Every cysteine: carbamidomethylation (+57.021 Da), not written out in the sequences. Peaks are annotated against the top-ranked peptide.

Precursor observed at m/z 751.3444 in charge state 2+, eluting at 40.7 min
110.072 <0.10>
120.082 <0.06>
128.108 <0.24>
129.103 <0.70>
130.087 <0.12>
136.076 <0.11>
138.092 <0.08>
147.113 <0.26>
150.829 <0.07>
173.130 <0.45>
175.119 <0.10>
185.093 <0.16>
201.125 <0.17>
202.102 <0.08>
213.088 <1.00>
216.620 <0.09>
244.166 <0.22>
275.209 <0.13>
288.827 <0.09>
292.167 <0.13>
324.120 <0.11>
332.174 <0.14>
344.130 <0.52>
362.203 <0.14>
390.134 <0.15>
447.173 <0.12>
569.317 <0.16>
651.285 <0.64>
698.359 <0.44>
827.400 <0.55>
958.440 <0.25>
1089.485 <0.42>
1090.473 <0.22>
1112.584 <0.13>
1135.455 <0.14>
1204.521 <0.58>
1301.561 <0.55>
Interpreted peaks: {"y1+ +K": 147.11, "y2+ +K": 275.21, "y4+ +MY": 569.32, "y5+ +E": 698.36, "y6+ +E": 827.40, "y7+ +M": 958.44, "y8+ +M": 1089.49, "y9+ +D": 1204.52, "y10+ +P": 1301.56, "y10++": 651.29, "b2+ +VT": 201.13, "y1-H2O+": 129.10, "y1-NH3+": 130.09, "a2+": 173.13, "int. PD-CO": 185.09, "int. PD": 213.09, "int. YK": 292.17, "int. PDM": 344.13, "int. MEE": 390.13, "imm Y": 136.08}
Best candidate: VTPDMMEEMYKK (99%)
Molecular formula: C64H104N14O21S3
Precursor mass error: +5.3 ppm
Explained intensity: 78%
Cleavages seen: 9 of 11
Protein match: Large ribosomal subunit protein uL18 (RPL5, P46777)
Residues: 231-242
Observed mass: 1500.674 Da
Order not shown by the fragments: V1-T2, M9-Y10

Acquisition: Species of origin: Homo sapiens. The experiment used HCD for fragmentation.